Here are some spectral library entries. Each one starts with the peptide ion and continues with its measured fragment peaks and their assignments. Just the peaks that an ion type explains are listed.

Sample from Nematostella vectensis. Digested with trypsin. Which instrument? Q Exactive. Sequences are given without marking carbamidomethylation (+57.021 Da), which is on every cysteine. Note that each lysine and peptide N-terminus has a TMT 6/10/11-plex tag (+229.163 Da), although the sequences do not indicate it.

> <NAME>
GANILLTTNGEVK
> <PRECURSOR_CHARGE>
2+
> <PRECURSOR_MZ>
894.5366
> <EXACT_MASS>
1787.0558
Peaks
#1 230.17; I=999 tag ion
#2 259.20; I=30 a1
#3 287.19; I=147 b1
#4 330.23; I=87 a2
#5 358.23; I=146 b2
#6 376.27; I=523 y1
#7 444.27; I=47 a3
#8 472.27; I=426 b3
#9 475.34; I=230 y2
#10 557.36; I=262 a4
#11 585.35; I=467 b4
#12 604.39; I=35 y3
#13 661.41; I=146 y4
#14 670.44; I=71 a5
#15 698.44; I=554 b5
#16 758.42; I=38 y5-NH3
#17 775.45; I=124 y5
#18 783.53; I=38 a6
#19 811.52; I=347 b6
#20 876.50; I=209 y6
#21 912.57; I=129 b7
#22 977.54; I=306 y7
#23 995.61; I=29 b8-H2O
#24 1013.62; I=36 b8
#25 1090.63; I=262 y8
#26 1127.66; I=49 b9
#27 1203.71; I=209 y9
#28 1313.72; I=145 b11
#29 1316.79; I=51 y10
#30 1412.79; I=72 b12
#31 1430.82; I=47 y11
Estimated probability: 0.99

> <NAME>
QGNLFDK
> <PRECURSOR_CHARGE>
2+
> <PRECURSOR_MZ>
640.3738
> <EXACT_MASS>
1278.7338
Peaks
#1 101.07; I=15 Imm-Q
#2 120.08; I=23 Imm-F
#3 230.17; I=999 tag ion
#4 285.16; I=15 internal GNL
#5 330.23; I=120 a1
#6 358.23; I=206 b1
#7 376.27; I=656 y1
#8 415.25; I=48 b2
#9 491.30; I=91 y2
#10 501.30; I=35 a3
#11 529.29; I=155 b3
#12 631.37; I=17 prec-H2O++
#13 631.86; I=146 prec-NH3++
#14 638.37; I=112 y3
#15 642.37; I=116 b4
#16 751.45; I=67 y4
#17 761.45; I=35 a5
#18 789.44; I=80 b5
#19 865.49; I=35 y5
#20 887.44; I=23 b6-NH3
#21 904.47; I=277 b6
#22 922.52; I=190 y6
Estimated probability: 0.99